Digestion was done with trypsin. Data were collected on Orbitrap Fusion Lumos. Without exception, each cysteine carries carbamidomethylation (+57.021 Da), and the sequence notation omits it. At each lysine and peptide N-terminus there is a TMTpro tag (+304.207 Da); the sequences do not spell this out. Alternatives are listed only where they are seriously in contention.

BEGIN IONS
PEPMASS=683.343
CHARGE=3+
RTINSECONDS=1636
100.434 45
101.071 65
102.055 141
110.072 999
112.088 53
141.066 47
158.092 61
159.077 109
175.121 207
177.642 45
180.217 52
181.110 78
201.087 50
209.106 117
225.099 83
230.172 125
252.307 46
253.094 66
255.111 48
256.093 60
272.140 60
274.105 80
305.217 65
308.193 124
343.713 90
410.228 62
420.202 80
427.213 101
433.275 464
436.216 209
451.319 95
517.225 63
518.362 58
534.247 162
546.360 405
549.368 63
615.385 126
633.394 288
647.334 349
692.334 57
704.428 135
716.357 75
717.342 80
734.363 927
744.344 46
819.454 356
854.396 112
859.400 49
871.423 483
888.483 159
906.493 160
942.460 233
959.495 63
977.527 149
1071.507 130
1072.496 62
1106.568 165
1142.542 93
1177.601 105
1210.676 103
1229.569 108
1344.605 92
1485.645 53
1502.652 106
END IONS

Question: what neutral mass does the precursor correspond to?
2047.007 Da, where the mass equals 3 times (m/z − 1.00728).

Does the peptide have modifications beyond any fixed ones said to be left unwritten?
Modifications to report: none.

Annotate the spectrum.
175.121 y1+ | 420.202 y3+ | 534.247 y4+ | 647.334 y5+ | 734.363 y6+ | 871.423 y7+ | 436.216 y7++ | 942.460 y8+ | 1071.507 y9+ | 1142.542 y10+ | 1229.569 y11+ | 1344.605 y12+ | 433.275 b1+ | 546.360 b2+ | 633.394 b3+ | 704.428 b4+ | 819.454 b5+ | 906.493 b6+ | 977.527 b7+ | 1106.568 b8+ | 1177.601 b9+ | 158.092 y1-NH3+ | 272.140 y2-NH3+ | 517.225 y4-NH3+ | 716.357 y6-H2O+ | 717.342 y6-NH3+ | 854.396 y7-NH3+ | 427.213 y7-H2O++ | 1485.645 y14-NH3+ | 615.385 b3-H2O+ | 888.483 b6-H2O+ | 518.362 a2+ | 141.066 int SA-H2O | 159.077 int SA | 181.110 int AH-CO | 201.087 int AE | 209.106 int AH | 225.099 int HS | 256.093 int SAD-H2O | 274.105 int SAD | 101.071 Imm-Q | 102.055 Imm-E | 110.072 Imm-H | 112.088 Imm-R-NH3 | 305.217 cleaved tag

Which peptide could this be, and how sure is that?
QLSADSAEAHSLNMNR
Est. probability: 99%
Next best: none close

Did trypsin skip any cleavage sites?
Count: 0.

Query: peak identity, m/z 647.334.
Peak at m/z 647.334, assigned y5+: the last 5 residues (LNMNR), charge 1+.